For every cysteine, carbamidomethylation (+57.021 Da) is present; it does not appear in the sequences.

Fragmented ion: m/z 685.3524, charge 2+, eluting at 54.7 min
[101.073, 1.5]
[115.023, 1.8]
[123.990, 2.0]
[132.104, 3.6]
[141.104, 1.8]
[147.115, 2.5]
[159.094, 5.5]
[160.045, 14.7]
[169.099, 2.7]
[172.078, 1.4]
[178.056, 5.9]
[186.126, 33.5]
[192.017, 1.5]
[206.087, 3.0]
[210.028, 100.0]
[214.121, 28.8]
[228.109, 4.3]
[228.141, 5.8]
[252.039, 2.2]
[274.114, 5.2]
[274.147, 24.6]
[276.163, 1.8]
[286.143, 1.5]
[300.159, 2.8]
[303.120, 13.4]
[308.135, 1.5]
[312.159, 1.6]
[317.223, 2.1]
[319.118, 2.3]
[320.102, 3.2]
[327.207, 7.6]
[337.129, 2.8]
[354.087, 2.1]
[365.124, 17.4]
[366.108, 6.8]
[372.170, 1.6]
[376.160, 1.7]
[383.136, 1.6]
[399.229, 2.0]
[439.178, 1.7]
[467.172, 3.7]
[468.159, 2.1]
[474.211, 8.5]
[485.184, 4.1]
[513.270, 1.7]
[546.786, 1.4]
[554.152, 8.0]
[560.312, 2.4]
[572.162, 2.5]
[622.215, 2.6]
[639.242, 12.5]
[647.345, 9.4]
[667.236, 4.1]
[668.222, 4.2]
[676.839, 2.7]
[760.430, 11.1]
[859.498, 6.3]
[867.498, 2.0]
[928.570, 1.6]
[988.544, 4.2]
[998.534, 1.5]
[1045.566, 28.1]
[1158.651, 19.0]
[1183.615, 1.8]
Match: WGQMLETYLTK - 90%
Mods: none
Elemental formula: C63H96N14O18S
Error: +11.3 ppm
Explained intensity: 4%
Protein match: Probable GTP-binding protein EngB (yihA, A0AAW9K4M4)
Neutral mass: 1368.690 Da
Residues whose order the peaks leave open: G2-Q3, L5-T10
Marked peaks: 147.115 [y1]; 867.498 [y7]; 998.534 [y8]; 1183.615 [y10]; 372.170 [b3]; 676.839 [p-NH3^2]; 101.073 [imm Q]; 159.094 [imm W]

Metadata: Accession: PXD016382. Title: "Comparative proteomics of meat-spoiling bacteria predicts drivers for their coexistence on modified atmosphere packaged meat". Sample details: material: bacterial cells; medium: meat simulation medium; time: exponential growth phase. The digesting enzyme was trypsin. Instrument: Q Exactive HF-X; fragmentation: HCD.